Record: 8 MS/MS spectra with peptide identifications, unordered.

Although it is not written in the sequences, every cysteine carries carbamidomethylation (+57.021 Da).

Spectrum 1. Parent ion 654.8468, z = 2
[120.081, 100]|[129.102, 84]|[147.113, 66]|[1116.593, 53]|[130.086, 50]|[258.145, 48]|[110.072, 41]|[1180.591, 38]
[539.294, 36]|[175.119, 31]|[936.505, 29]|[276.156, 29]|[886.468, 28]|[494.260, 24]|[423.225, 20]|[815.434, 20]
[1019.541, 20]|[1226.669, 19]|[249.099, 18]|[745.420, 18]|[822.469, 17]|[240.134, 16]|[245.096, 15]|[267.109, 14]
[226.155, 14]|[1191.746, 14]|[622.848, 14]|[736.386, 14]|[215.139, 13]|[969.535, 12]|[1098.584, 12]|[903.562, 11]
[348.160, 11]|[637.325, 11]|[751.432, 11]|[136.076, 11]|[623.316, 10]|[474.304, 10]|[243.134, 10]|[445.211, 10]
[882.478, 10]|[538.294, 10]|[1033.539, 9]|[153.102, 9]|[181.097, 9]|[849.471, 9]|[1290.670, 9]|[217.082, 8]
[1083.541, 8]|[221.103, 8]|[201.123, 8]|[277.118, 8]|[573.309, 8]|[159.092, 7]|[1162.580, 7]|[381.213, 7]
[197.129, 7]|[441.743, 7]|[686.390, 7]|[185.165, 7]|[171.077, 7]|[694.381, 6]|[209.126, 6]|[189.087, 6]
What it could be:
* KPM(ox)SLIEAFEK 0.99
Annotation:
[120.081, 100] = imm F|[129.102, 84] = y(1)-18|[147.113, 66] = y(1)|[1116.593, 53] = y(10)-64|[130.086, 50] = y(1)-17|[258.145, 48] = y(2)-18|[110.072, 41] = ?|[1180.591, 38] = y(10)
[539.294, 36] = ?|[175.119, 31] = ?|[936.505, 29] = y(8)|[276.156, 29] = y(2)|[886.468, 28] = b(8)|[494.260, 24] = y(4)|[423.225, 20] = y(3)|[815.434, 20] = b(7)
[1019.541, 20] = y(9)-64|[1226.669, 19] = ?|[249.099, 18] = ?|[745.420, 18] = ?|[822.469, 17] = b(8)-64|[240.134, 16] = ?|[245.096, 15] = internal PM(ox)|[267.109, 14] = ?
[226.155, 14] = b(2)|[1191.746, 14] = ?|[622.848, 14] = parent-64^2|[736.386, 14] = y(6)|[215.139, 13] = internal IE-28|[969.535, 12] = b(9)-64|[1098.584, 12] = b(10)-64|[903.562, 11] = ?
[348.160, 11] = internal M(ox)SL|[637.325, 11] = ?|[751.432, 11] = b(7)-64|[136.076, 11] = ?|[623.316, 10] = ?|[474.304, 10] = ?|[243.134, 10] = internal IE|[445.211, 10] = internal PM(ox)SL
[882.478, 10] = ?|[538.294, 10] = ?|[1033.539, 9] = b(9)|[153.102, 9] = ?|[181.097, 9] = ?|[849.471, 9] = y(7)|[1290.670, 9] = ?|[217.082, 8] = ?
[1083.541, 8] = y(9)|[221.103, 8] = ?|[201.123, 8] = internal SL|[277.118, 8] = internal FE|[573.309, 8] = b(5)|[159.092, 7] = ?|[1162.580, 7] = b(10)|[381.213, 7] = ?
[197.129, 7] = ?|[441.743, 7] = ?|[686.390, 7] = b(6)|[185.165, 7] = ?|[171.077, 7] = ?|[694.381, 6] = ?|[209.126, 6] = b(2)-17|[189.087, 6] = ?

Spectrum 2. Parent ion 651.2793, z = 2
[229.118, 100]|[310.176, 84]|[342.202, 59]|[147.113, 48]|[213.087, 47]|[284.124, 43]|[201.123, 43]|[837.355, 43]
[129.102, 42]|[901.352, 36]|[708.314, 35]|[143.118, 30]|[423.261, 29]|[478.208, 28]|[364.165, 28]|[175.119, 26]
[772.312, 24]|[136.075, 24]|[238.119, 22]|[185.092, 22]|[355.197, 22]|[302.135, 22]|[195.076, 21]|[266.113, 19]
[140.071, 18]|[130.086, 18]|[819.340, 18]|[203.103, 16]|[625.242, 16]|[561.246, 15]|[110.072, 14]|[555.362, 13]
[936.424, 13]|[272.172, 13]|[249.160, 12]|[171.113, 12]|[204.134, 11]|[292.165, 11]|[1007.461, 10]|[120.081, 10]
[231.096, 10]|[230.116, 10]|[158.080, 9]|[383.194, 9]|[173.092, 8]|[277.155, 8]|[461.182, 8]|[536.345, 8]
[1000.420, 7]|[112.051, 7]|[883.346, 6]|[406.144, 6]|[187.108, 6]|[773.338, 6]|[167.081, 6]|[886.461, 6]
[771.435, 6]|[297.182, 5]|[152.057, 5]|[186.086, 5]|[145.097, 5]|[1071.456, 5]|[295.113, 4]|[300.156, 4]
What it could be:
* ETAVEFM(ox)NCGK 0.99
Annotation:
[229.118, 100] = ?|[310.176, 84] = ?|[342.202, 59] = ?|[147.113, 48] = y(1)|[213.087, 47] = b(2)-18|[284.124, 43] = b(3)-18|[201.123, 43] = ?|[837.355, 43] = y(7)-64
[129.102, 42] = y(1)-18|[901.352, 36] = y(7)|[708.314, 35] = y(6)-64|[143.118, 30] = ?|[423.261, 29] = ?|[478.208, 28] = y(4)|[364.165, 28] = y(3)|[175.119, 26] = ?
[772.312, 24] = y(6)|[136.075, 24] = ?|[238.119, 22] = ?|[185.092, 22] = ?|[355.197, 22] = ?|[302.135, 22] = b(3)|[195.076, 21] = ?|[266.113, 19] = ?
[140.071, 18] = ?|[130.086, 18] = y(1)-17|[819.340, 18] = ?|[203.103, 16] = a(2)|[625.242, 16] = y(5)|[561.246, 15] = y(5)-64|[110.072, 14] = ?|[555.362, 13] = ?
[936.424, 13] = y(8)-64|[272.172, 13] = ?|[249.160, 12] = ?|[171.113, 12] = ?|[204.134, 11] = y(2)|[292.165, 11] = ?|[1007.461, 10] = y(9)-64|[120.081, 10] = imm F
[231.096, 10] = b(2)|[230.116, 10] = ?|[158.080, 9] = ?|[383.194, 9] = b(4)-18|[173.092, 8] = ?|[277.155, 8] = ?|[461.182, 8] = y(4)-17|[536.345, 8] = ?
[1000.420, 7] = y(8)|[112.051, 7] = ?|[883.346, 6] = y(7)-18|[406.144, 6] = ?|[187.108, 6] = y(2)-17|[773.338, 6] = ?|[167.081, 6] = ?|[886.461, 6] = ?
[771.435, 6] = ?|[297.182, 5] = ?|[152.057, 5] = ?|[186.086, 5] = ?|[145.097, 5] = ?|[1071.456, 5] = y(9)|[295.113, 4] = ?|[300.156, 4] = internal AVE

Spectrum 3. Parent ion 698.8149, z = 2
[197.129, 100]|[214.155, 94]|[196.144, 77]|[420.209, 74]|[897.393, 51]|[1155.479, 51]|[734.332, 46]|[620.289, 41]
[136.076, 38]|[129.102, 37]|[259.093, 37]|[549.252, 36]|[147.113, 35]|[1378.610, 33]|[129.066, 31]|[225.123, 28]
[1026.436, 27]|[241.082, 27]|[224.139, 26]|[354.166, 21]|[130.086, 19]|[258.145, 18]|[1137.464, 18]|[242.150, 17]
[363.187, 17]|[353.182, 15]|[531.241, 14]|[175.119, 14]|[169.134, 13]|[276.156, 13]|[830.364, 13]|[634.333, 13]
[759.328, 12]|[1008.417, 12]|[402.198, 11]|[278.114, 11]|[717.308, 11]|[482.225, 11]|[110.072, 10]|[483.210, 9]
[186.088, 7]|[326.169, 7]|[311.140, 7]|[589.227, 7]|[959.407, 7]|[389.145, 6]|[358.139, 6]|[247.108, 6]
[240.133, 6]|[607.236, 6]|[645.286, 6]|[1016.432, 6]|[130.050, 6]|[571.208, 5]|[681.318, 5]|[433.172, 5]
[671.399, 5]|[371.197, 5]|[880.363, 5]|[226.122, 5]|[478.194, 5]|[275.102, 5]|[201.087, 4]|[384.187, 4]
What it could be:
* QIEEYNAEGSEK 0.99
Annotation:
[197.129, 100] = ?|[214.155, 94] = a(2)|[196.144, 77] = ?|[420.209, 74] = y(4)|[897.393, 51] = y(8)|[1155.479, 51] = y(10)|[734.332, 46] = y(7)|[620.289, 41] = y(6)
[136.076, 38] = imm Y|[129.102, 37] = y(1)-18|[259.093, 37] = internal EE|[549.252, 36] = y(5)|[147.113, 35] = y(1)|[1378.610, 33] = ?|[129.066, 31] = ?|[225.123, 28] = b(2)-17
[1026.436, 27] = y(9)|[241.082, 27] = internal EE-18|[224.139, 26] = b(2)-18|[354.166, 21] = b(3)-17|[130.086, 19] = y(1)-17|[258.145, 18] = y(2)-18|[1137.464, 18] = y(10)-18|[242.150, 17] = b(2)
[363.187, 17] = y(3)|[353.182, 15] = b(3)-18|[531.241, 14] = y(5)-18|[175.119, 14] = ?|[169.134, 13] = ?|[276.156, 13] = y(2)|[830.364, 13] = b(7)-18|[634.333, 13] = ?
[759.328, 12] = b(6)-18|[1008.417, 12] = ?|[402.198, 11] = y(4)-18|[278.114, 11] = internal YN|[717.308, 11] = y(7)-17|[482.225, 11] = b(4)-18|[110.072, 10] = ?|[483.210, 9] = b(4)-17
[186.088, 7] = internal NA|[326.169, 7] = ?|[311.140, 7] = ?|[589.227, 7] = ?|[959.407, 7] = b(8)-18|[389.145, 6] = ?|[358.139, 6] = ?|[247.108, 6] = ?
[240.133, 6] = ?|[607.236, 6] = ?|[645.286, 6] = b(5)-18|[1016.432, 6] = b(9)-18|[130.050, 6] = ?|[571.208, 5] = ?|[681.318, 5] = ?|[433.172, 5] = ?
[671.399, 5] = ?|[371.197, 5] = b(3)|[880.363, 5] = y(8)-17|[226.122, 5] = ?|[478.194, 5] = internal EYNA|[275.102, 5] = ?|[201.087, 4] = internal AE|[384.187, 4] = ?

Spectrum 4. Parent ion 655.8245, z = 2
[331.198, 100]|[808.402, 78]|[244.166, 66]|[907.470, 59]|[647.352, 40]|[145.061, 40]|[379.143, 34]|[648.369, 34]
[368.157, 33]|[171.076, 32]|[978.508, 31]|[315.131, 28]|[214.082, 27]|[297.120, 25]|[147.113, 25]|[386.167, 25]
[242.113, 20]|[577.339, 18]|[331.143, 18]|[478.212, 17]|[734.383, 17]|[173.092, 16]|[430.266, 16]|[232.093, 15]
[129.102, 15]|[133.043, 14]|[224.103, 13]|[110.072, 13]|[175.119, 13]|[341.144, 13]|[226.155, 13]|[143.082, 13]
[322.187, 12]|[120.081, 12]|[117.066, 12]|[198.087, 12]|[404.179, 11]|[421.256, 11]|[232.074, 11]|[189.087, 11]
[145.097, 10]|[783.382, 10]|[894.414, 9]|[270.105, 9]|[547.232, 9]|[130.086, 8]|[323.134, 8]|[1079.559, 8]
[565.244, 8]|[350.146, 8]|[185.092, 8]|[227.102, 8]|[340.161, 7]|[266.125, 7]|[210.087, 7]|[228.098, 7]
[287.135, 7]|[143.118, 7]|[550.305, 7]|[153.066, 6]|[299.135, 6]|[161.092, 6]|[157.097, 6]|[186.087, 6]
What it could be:
* SGSTAVCAFVSPK 0.99
Annotation:
[331.198, 100] = y(3)|[808.402, 78] = y(7)|[244.166, 66] = y(2)|[907.470, 59] = y(8)|[647.352, 40] = ?|[145.061, 40] = b(2)|[379.143, 34] = internal CAF|[648.369, 34] = y(6)
[368.157, 33] = ?|[171.076, 32] = internal ST-18|[978.508, 31] = y(9)|[315.131, 28] = b(4)-18|[214.082, 27] = b(3)-18|[297.120, 25] = ?|[147.113, 25] = y(1)|[386.167, 25] = b(5)-18
[242.113, 20] = ?|[577.339, 18] = y(5)|[331.143, 18] = internal AVC|[478.212, 17] = internal VCAF|[734.383, 17] = ?|[173.092, 16] = internal TA|[430.266, 16] = y(4)|[232.093, 15] = b(3)
[129.102, 15] = y(1)-18|[133.043, 14] = imm C(cam)|[224.103, 13] = ?|[110.072, 13] = ?|[175.119, 13] = ?|[341.144, 13] = ?|[226.155, 13] = y(2)-18|[143.082, 13] = ?
[322.187, 12] = ?|[120.081, 12] = imm F|[117.066, 12] = a(2)|[198.087, 12] = ?|[404.179, 11] = b(5)|[421.256, 11] = ?|[232.074, 11] = internal CA|[189.087, 11] = internal ST
[145.097, 10] = internal TA-28|[783.382, 10] = ?|[894.414, 9] = ?|[270.105, 9] = ?|[547.232, 9] = ?|[130.086, 8] = y(1)-17|[323.134, 8] = ?|[1079.559, 8] = y(10)
[565.244, 8] = ?|[350.146, 8] = ?|[185.092, 8] = internal SP|[227.102, 8] = ?|[340.161, 7] = ?|[266.125, 7] = ?|[210.087, 7] = ?|[228.098, 7] = ?
[287.135, 7] = ?|[143.118, 7] = ?|[550.305, 7] = ?|[153.066, 6] = ?|[299.135, 6] = ?|[161.092, 6] = internal ST-28|[157.097, 6] = internal SP-28|[186.087, 6] = ?

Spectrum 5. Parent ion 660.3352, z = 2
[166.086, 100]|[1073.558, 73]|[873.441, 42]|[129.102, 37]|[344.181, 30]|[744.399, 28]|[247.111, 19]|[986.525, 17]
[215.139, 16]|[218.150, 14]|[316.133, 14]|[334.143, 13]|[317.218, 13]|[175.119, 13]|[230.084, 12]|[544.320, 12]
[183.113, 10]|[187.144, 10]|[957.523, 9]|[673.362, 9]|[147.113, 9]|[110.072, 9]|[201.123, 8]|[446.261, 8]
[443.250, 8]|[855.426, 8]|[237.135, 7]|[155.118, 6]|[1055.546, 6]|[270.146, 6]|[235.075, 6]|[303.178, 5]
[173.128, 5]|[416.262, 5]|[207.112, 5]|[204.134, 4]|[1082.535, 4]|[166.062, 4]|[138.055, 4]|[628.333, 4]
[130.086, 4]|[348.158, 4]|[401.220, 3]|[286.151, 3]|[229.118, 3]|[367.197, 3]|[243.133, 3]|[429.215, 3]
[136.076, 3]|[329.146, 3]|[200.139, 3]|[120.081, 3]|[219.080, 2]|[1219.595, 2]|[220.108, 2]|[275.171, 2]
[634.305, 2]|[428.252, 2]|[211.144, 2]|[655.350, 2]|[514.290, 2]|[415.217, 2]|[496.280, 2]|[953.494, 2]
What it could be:
* VM(ox)SIEAEQLQR 0.99
Annotation:
[166.086, 100] = ?|[1073.558, 73] = y(9)|[873.441, 42] = y(7)|[129.102, 37] = ?|[344.181, 30] = ?|[744.399, 28] = y(6)|[247.111, 19] = b(2)|[986.525, 17] = y(8)
[215.139, 16] = internal IE-28|[218.150, 14] = ?|[316.133, 14] = b(3)-18|[334.143, 13] = b(3)|[317.218, 13] = ?|[175.119, 13] = y(1)|[230.084, 12] = ?|[544.320, 12] = y(4)
[183.113, 10] = b(2)-64|[187.144, 10] = ?|[957.523, 9] = ?|[673.362, 9] = y(5)|[147.113, 9] = ?|[110.072, 9] = ?|[201.123, 8] = internal SI|[446.261, 8] = ?
[443.250, 8] = ?|[855.426, 8] = y(7)-18|[237.135, 7] = ?|[155.118, 6] = ?|[1055.546, 6] = y(9)-18|[270.146, 6] = b(3)-64|[235.075, 6] = internal M(ox)S|[303.178, 5] = y(2)
[173.128, 5] = internal SI-28|[416.262, 5] = y(3)|[207.112, 5] = ?|[204.134, 4] = ?|[1082.535, 4] = ?|[166.062, 4] = ?|[138.055, 4] = ?|[628.333, 4] = parent-64^2
[130.086, 4] = ?|[348.158, 4] = internal M(ox)SI|[401.220, 3] = ?|[286.151, 3] = y(2)-17|[229.118, 3] = ?|[367.197, 3] = ?|[243.133, 3] = internal IE|[429.215, 3] = b(4)-18
[136.076, 3] = ?|[329.146, 3] = internal AEQ|[200.139, 3] = ?|[120.081, 3] = ?|[219.080, 2] = ?|[1219.595, 2] = ?|[220.108, 2] = ?|[275.171, 2] = ?
[634.305, 2] = ?|[428.252, 2] = ?|[211.144, 2] = ?|[655.350, 2] = y(5)-18|[514.290, 2] = ?|[415.217, 2] = ?|[496.280, 2] = ?|[953.494, 2] = b(9)-64

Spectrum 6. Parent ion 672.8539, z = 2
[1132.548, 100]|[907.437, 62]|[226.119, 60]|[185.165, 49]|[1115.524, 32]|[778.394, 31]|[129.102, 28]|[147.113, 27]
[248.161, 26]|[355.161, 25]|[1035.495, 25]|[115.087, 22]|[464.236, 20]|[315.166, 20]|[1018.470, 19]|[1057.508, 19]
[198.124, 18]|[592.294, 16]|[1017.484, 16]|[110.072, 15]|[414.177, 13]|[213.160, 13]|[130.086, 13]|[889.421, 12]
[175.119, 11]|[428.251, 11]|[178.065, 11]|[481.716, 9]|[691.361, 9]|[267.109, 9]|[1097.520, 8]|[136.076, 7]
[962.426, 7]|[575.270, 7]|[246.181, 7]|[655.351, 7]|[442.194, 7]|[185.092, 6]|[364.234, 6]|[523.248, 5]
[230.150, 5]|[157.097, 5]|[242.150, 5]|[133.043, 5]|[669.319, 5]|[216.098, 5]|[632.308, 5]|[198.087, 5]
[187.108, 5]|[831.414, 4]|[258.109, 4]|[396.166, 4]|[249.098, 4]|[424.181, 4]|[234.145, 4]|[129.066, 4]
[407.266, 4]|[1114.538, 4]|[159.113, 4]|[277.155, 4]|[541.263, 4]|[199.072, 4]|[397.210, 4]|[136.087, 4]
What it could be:
* VLPQESVQSETK 0.99
Annotation:
[1132.548, 100] = y(10)|[907.437, 62] = y(8)|[226.119, 60] = internal PQ|[185.165, 49] = a(2)|[1115.524, 32] = y(10)-17|[778.394, 31] = y(7)|[129.102, 28] = y(1)-18|[147.113, 27] = y(1)
[248.161, 26] = y(2)|[355.161, 25] = internal PQE|[1035.495, 25] = y(9)|[115.087, 22] = ?|[464.236, 20] = y(4)|[315.166, 20] = internal SVQ|[1018.470, 19] = y(9)-17|[1057.508, 19] = ?
[198.124, 18] = internal PQ-28|[592.294, 16] = y(5)|[1017.484, 16] = y(9)-18|[110.072, 15] = ?|[414.177, 13] = ?|[213.160, 13] = b(2)|[130.086, 13] = y(1)-17|[889.421, 12] = y(8)-18
[175.119, 11] = ?|[428.251, 11] = ?|[178.065, 11] = ?|[481.716, 9] = ?|[691.361, 9] = y(6)|[267.109, 9] = ?|[1097.520, 8] = ?|[136.076, 7] = ?
[962.426, 7] = ?|[575.270, 7] = y(5)-17|[246.181, 7] = ?|[655.351, 7] = ?|[442.194, 7] = internal PQES|[185.092, 6] = ?|[364.234, 6] = ?|[523.248, 5] = ?
[230.150, 5] = y(2)-18|[157.097, 5] = ?|[242.150, 5] = ?|[133.043, 5] = ?|[669.319, 5] = internal PQESVQ|[216.098, 5] = internal QS|[632.308, 5] = ?|[198.087, 5] = internal QS-18
[187.108, 5] = internal SV|[831.414, 4] = ?|[258.109, 4] = internal QE|[396.166, 4] = ?|[249.098, 4] = ?|[424.181, 4] = ?|[234.145, 4] = ?|[129.066, 4] = ?
[407.266, 4] = ?|[1114.538, 4] = y(10)-18|[159.113, 4] = internal SV-28|[277.155, 4] = ?|[541.263, 4] = internal PQESV|[199.072, 4] = ?|[397.210, 4] = ?|[136.087, 4] = ?

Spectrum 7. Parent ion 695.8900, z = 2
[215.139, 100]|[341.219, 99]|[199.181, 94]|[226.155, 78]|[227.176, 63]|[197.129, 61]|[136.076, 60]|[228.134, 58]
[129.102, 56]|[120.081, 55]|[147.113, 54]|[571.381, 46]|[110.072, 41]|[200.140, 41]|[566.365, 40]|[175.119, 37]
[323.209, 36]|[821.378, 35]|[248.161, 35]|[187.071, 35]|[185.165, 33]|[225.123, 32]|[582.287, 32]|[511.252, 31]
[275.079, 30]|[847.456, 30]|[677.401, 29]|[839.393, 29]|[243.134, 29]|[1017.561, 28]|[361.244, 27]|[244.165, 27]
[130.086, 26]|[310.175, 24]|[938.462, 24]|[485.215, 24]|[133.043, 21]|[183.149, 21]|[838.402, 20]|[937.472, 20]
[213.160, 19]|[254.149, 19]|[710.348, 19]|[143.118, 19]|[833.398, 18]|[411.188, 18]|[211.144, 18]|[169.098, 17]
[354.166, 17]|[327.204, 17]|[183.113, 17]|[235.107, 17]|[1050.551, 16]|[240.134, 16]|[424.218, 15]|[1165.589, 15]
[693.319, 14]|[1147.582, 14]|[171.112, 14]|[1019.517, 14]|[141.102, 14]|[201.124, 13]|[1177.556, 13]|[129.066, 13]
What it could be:
* ILNLVQQASNYK 0.99
Species: Spodoptera frugiperda
Annotation:
[215.139, 100] = ?|[341.219, 99] = b(3)|[199.181, 94] = a(2)|[226.155, 78] = ?|[227.176, 63] = b(2)|[197.129, 61] = ?|[136.076, 60] = imm Y|[228.134, 58] = ?
[129.102, 56] = y(1)-18|[120.081, 55] = ?|[147.113, 54] = y(1)|[571.381, 46] = ?|[110.072, 41] = ?|[200.140, 41] = ?|[566.365, 40] = ?|[175.119, 37] = ?
[323.209, 36] = b(3)-18|[821.378, 35] = y(7)-17|[248.161, 35] = ?|[187.071, 35] = ?|[185.165, 33] = ?|[225.123, 32] = ?|[582.287, 32] = y(5)|[511.252, 31] = y(4)
[275.079, 30] = ?|[847.456, 30] = ?|[677.401, 29] = ?|[839.393, 29] = ?|[243.134, 29] = ?|[1017.561, 28] = ?|[361.244, 27] = ?|[244.165, 27] = ?
[130.086, 26] = y(1)-17|[310.175, 24] = y(2)|[938.462, 24] = ?|[485.215, 24] = ?|[133.043, 21] = ?|[183.149, 21] = ?|[838.402, 20] = y(7)|[937.472, 20] = y(8)
[213.160, 19] = ?|[254.149, 19] = ?|[710.348, 19] = y(6)|[143.118, 19] = ?|[833.398, 18] = ?|[411.188, 18] = y(7)-17^2|[211.144, 18] = ?|[169.098, 17] = ?
[354.166, 17] = ?|[327.204, 17] = internal NLV|[183.113, 17] = ?|[235.107, 17] = ?|[1050.551, 16] = y(9)|[240.134, 16] = ?|[424.218, 15] = y(3)|[1165.589, 15] = ?
[693.319, 14] = y(6)-17|[1147.582, 14] = y(10)-17|[171.112, 14] = ?|[1019.517, 14] = ?|[141.102, 14] = ?|[201.124, 13] = ?|[1177.556, 13] = ?|[129.066, 13] = ?

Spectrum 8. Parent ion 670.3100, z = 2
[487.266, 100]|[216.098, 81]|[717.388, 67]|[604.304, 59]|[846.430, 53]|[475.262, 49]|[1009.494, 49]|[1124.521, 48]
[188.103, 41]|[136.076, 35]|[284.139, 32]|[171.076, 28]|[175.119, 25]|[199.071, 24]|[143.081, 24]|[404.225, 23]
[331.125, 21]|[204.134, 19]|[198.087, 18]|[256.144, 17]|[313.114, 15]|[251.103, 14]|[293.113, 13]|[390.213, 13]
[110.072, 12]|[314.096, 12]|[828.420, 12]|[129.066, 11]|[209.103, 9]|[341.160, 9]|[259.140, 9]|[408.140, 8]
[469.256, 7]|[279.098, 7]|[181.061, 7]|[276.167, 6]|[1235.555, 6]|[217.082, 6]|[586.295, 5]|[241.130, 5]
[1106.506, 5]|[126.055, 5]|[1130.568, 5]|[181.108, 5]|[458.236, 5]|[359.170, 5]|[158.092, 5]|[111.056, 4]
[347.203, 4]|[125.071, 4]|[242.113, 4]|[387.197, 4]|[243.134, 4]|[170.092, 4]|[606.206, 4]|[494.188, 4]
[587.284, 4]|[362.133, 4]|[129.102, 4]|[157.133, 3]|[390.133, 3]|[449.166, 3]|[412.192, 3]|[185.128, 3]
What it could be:
* NTDYEIEAGATR 0.99
Annotation:
[487.266, 100] = ?|[216.098, 81] = b(2)|[717.388, 67] = y(7)|[604.304, 59] = y(6)|[846.430, 53] = y(8)|[475.262, 49] = y(5)|[1009.494, 49] = y(9)|[1124.521, 48] = y(10)
[188.103, 41] = a(2)|[136.076, 35] = imm Y|[284.139, 32] = ?|[171.076, 28] = ?|[175.119, 25] = y(1)|[199.071, 24] = b(2)-17|[143.081, 24] = ?|[404.225, 23] = y(4)
[331.125, 21] = b(3)|[204.134, 19] = ?|[198.087, 18] = b(2)-18|[256.144, 17] = ?|[313.114, 15] = b(3)-18|[251.103, 14] = internal DY-28|[293.113, 13] = internal YE|[390.213, 13] = ?
[110.072, 12] = ?|[314.096, 12] = b(3)-17|[828.420, 12] = y(8)-18|[129.066, 11] = internal AG|[209.103, 9] = ?|[341.160, 9] = ?|[259.140, 9] = y(2)-17|[408.140, 8] = internal DYE
[469.256, 7] = ?|[279.098, 7] = internal DY|[181.061, 7] = ?|[276.167, 6] = y(2)|[1235.555, 6] = ?|[217.082, 6] = internal TD|[586.295, 5] = y(6)-18|[241.130, 5] = ?
[1106.506, 5] = y(10)-18|[126.055, 5] = ?|[1130.568, 5] = ?|[181.108, 5] = ?|[458.236, 5] = y(5)-17|[359.170, 5] = ?|[158.092, 5] = y(1)-17|[111.056, 4] = ?
[347.203, 4] = y(3)|[125.071, 4] = ?|[242.113, 4] = ?|[387.197, 4] = y(4)-17|[243.134, 4] = internal EI|[170.092, 4] = ?|[606.206, 4] = b(5)-17|[494.188, 4] = b(4)
[587.284, 4] = ?|[362.133, 4] = ?|[129.102, 4] = ?|[157.133, 3] = ?|[390.133, 3] = ?|[449.166, 3] = ?|[412.192, 3] = ?|[185.128, 3] = ?

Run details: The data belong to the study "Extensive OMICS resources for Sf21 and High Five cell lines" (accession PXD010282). The study's record names Spodoptera frugiperda and Trichoplusia ni. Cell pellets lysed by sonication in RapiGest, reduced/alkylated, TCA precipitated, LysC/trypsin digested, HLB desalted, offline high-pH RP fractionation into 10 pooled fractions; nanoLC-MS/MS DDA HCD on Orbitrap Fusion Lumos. Proteins were digested with trypsin. Processing: isotope clusters collapsed and converted to charge 1; other peaks left as measured.